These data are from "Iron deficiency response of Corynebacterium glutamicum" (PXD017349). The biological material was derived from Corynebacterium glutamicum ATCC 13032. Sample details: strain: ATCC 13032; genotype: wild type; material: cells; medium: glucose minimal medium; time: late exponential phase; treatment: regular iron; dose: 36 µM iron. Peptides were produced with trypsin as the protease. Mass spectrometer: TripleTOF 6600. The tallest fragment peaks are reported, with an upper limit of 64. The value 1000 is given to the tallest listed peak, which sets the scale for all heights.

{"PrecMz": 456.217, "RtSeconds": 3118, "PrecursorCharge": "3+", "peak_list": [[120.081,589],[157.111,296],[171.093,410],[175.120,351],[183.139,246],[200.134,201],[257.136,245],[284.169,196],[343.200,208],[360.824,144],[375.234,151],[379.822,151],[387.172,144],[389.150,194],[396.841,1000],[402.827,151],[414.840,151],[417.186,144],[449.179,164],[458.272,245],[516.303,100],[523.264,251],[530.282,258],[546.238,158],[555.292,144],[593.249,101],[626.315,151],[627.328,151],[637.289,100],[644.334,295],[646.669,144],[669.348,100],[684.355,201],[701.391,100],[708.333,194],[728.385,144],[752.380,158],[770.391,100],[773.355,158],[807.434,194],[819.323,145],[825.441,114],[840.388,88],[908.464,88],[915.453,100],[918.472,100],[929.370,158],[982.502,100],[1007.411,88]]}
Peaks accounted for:
175.120,y1 +R
375.234,y3 +LS
637.289,y5 +DM(+15.99)
708.333,y6 +A
918.472,y8 +PI
458.272,y4-CH4SO
644.334,y6-CH4SO
Match: TMTDPIADM(+15.99)LSR
Conf.: 90%
Other possibilities: -
Modified residues: oxidation on M9
Molecular formula: C55H95N15O21S2
Bond coverage: 5 of 11
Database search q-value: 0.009
Species: Corynebacterium glutamicum
Precursor neutral mass: 1365.629 Da
Order not fixed by the main ion series: T1-D4, P5-I6, D8-M9, L10-S11